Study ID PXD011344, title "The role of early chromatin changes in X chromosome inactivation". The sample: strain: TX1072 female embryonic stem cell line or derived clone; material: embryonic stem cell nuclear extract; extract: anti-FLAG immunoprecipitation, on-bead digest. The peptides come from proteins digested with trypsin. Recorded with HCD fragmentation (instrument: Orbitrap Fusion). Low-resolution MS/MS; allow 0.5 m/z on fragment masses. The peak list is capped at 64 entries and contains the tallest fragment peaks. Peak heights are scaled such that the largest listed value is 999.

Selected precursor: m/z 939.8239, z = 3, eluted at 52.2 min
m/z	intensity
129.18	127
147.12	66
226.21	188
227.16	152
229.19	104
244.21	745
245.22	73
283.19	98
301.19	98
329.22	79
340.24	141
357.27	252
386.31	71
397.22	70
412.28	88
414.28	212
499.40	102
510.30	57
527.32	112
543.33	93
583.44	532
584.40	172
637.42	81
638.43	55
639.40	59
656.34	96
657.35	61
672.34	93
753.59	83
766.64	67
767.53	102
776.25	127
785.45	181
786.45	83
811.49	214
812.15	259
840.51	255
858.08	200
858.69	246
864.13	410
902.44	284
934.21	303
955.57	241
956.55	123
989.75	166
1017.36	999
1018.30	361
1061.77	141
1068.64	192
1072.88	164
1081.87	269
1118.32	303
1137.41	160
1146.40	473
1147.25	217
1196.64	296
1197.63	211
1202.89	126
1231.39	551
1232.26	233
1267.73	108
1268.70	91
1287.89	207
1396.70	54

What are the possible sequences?
IDQGLEEPGKEPKEAGALDSGIPELPK (99%)

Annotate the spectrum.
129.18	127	y1-H2O
147.12	66	y1
226.21	188	y2-H2O
227.16	152	none
229.19	104	b2
244.21	745	y2
245.22	73	none
283.19	98	none
301.19	98	none
329.22	79	a3
340.24	141	b3-NH3 or y3-NH3
357.27	252	y3 or b3
386.31	71	a4
397.22	70	b4-NH3
412.28	88	none
414.28	212	b4
499.40	102	none
510.30	57	b5-NH3
527.32	112	b5
543.33	93	none
583.44	532	y5
584.40	172	y5 iso1
637.42	81	none
638.43	55	none
639.40	59	b6-NH3
656.34	96	b6
657.35	61	none
672.34	93	none
753.59	83	y7
766.64	67	none
767.53	102	none
776.25	127	b14++
785.45	181	b7
786.45	83	b7 iso1
811.49	214	b15++ or y16++
812.15	259	none
840.51	255	y8
858.08	200	none
858.69	246	none
864.13	410	y25+++
902.44	284	y26+++
934.21	303	prec-H2O+++
955.57	241	y9
956.55	123	y9 iso1
989.75	166	b19++
1017.36	999	y20++
1018.30	361	none
1061.77	141	b21++
1068.64	192	y10
1072.88	164	none
1081.87	269	y21++
1118.32	303	b22++
1137.41	160	none
1146.40	473	y22++
1147.25	217	none
1196.64	296	b11 or y12
1197.63	211	none
1202.89	126	y23++
1231.39	551	y24++ or b24++
1232.26	233	none
1267.73	108	y13
1268.70	91	y13 iso1
1287.89	207	b25++
1396.70	54	y14